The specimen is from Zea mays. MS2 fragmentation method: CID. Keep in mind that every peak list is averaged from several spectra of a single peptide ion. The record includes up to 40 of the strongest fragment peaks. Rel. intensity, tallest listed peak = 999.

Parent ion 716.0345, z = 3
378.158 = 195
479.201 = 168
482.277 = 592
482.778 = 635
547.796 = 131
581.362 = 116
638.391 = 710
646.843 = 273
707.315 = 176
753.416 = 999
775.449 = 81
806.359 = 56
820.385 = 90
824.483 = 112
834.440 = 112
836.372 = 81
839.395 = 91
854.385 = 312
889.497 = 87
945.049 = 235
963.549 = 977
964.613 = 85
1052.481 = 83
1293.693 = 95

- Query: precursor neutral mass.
  M = (m/z − 1.00728) × 3 = 2145.082 Da.

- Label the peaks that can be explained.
  y5 at 581.36, y6 at 638.39, y7 at 753.42, y9 at 963.55, y9^2 at 482.28, y10^2 at 547.80, y12^2 at 646.84, y15^2 at 834.44, b3 at 378.16, b4 at 479.20, b6 at 707.32, b7 at 854.39, b9 at 1052.48, b7-18 at 836.37, y9^2 13C at 482.78

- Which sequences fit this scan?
  DVYTLDFPTMPIDGPPVIR - 99%

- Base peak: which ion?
  The peak at m/z 753.416 belongs to y7, i.e. the last 7 residues (DGPPVIR), charge 1+.

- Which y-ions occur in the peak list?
  y5, y6, y7, y9, y10, y12 and y15.

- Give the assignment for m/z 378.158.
  The annotation at m/z 378.158 is b3, which stands for the first 3 residues (DVY), charge 1+.

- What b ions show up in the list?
  b3, b4, b6, b7 and b9.